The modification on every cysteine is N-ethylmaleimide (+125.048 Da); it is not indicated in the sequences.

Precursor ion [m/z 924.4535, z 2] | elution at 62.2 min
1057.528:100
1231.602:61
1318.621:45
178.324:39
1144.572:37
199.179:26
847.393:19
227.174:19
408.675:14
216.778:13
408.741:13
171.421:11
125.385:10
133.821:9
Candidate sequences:
#1 LLDSTSSSPLSWQDSPK, highly likely, 90%
Modifications: none | Monoisotopic mass: 1846.8949 Da | Precursor mass error: -1.3 ppm | Cleavages seen: 6 of 16 | Measured neutral mass: 1846.892 Da | Stretches of unproven order: D3-T5, P9-L10, S11-K17
Matched peaks: 1057.528 [y_9], 1231.602 [y_11], 1318.621 [y_12], 1144.572 [y_10], 199.179 [a_2], 847.393 [y_7], 227.174 [b_2]

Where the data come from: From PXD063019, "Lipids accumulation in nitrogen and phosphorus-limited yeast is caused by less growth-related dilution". Species in the dataset: Yarrowia lipolytica and Rhodotorula toruloides. The sample: strain: IFO0880; material: cells; method: label-free data-dependent acquisition, Orbitrap Fusion Lumos. Proteins were proteolysed with trypsin. Tandem mass spectra were obtained by HCD.